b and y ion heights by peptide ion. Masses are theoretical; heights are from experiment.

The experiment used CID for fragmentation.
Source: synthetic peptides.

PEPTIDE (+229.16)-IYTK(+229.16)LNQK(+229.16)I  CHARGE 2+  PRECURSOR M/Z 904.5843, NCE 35
343.254,16 <b(1)>
366.234,4 <y(4)++>
422.776,1 <y(5)++>
489.360,16 <y(2)>
506.318,12 <b(2)>
539.357,5 <b(5)++>
596.379,7 <b(6)++>
601.405,10 <y(6)++>
607.365,8 <b(3)>
617.418,14 <y(3)>
651.929,11 <y(7)++>
660.408,17 <b(7)++>
731.461,25 <y(4)>
733.461,76 <y(8)++>
839.037,100 <b(8)++>
844.545,26 <y(5)>
964.623,13 <b(4)>
1077.707,23 <b(5)>
1191.750,11 <b(6)>
1201.803,14 <y(6)>
1302.851,18 <y(7)>
1319.809,17 <b(7)>
1465.914,41 <y(8)>

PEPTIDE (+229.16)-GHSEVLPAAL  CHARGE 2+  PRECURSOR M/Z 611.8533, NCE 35
203.139,1 <y(2)>
370.200,5 <b(5)++>
371.229,50 <y(4)>
426.742,13 <b(6)++>
475.269,11 <b(7)++>
484.313,7 <y(5)>
511.283,55 <b(3)>
546.306,99 <b(9)++>
583.381,1 <y(6)>
640.325,2 <b(4)>
739.394,10 <b(5)>
852.478,100 <b(6)>

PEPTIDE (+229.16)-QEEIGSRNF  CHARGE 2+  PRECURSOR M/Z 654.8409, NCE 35
262.135,2 <y(4)++>
280.129,4 <y(2)>
358.229,22 <b(1)>
436.230,3 <y(3)>
476.230,2 <y(8)++>
487.271,43 <b(2)>
515.280,93 <b(7)++>
523.262,12 <y(4)>
572.301,100 <b(8)++>
580.284,22 <y(5)>
616.314,87 <b(3)>
693.368,57 <y(6)>
729.398,44 <b(4)>
786.419,20 <b(5)>
822.410,39 <y(7)>
873.452,14 <b(6)>
951.453,29 <y(8)>
1029.553,1 <b(7)>

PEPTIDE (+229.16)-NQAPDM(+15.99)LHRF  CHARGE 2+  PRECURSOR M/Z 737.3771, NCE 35
472.272,10 <b(2)>
543.309,30 <b(3)>
654.838,80 <b(9)++>
719.366,50 <y(5)>
755.389,100 <b(5)>
931.445,10 <y(7)>